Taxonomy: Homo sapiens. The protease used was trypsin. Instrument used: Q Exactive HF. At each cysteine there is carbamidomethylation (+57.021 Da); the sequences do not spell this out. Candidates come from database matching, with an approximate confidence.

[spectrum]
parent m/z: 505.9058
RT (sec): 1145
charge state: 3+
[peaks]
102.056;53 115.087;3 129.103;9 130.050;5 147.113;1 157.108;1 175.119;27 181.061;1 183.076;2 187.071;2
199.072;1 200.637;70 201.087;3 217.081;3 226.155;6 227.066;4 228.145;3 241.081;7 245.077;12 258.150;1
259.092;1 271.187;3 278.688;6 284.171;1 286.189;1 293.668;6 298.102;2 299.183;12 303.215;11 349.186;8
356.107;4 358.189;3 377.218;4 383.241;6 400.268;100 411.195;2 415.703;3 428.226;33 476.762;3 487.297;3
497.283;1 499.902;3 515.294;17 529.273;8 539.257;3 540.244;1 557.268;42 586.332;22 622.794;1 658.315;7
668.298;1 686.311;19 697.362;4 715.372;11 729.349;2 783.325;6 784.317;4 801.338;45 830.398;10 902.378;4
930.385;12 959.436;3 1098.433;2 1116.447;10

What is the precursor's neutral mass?
The calculation (m/z − 1.00728) × 3 returns 1514.696 Da.

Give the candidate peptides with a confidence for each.
#1 RAAEEEDEADPKR, 0.99

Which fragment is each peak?
y1	175.119
y2	303.215
y3	400.268
y3++	200.637
y4	515.294
y4++	258.150
y5	586.332
y5++	293.668
y6	715.372
y6++	358.189
y7	830.398
y7++	415.703
y8	959.436
b2	228.145
b3	299.183
b4	428.226
b5	557.268
b6	686.311
b7	801.338
b8	930.385
b10	1116.447
y1-H2O	157.108
y2-NH3	286.189
y3-NH3	383.241
y4-H2O	497.283
y6-H2O	697.362
y6-H2O++	349.186
b4-NH3	411.195
b5-H2O	539.257
b5-NH3	540.244
b6-H2O	668.298
b7-H2O	783.325
b7-NH3	784.317
b10-H2O	1098.433
a3	271.187
a5	529.273
a6	658.315
precursor-H2O+++	499.902
AE-H2O internal	183.076
AD internal	187.071
AE internal	201.087
ED-CO internal	217.081
PK internal	226.155
ED-H2O internal	227.066
EE-H2O internal	241.081
ED internal	245.077
EE internal	259.092
imm E	102.056

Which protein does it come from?
Parathymosin (PTMS, P20962), residues 81 to 93.

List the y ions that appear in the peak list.
y1, y2, y3, y4, y5, y6, y7 and y8.

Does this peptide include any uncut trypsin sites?
Missed cleavages: 2; C-terminal to R1 and K12.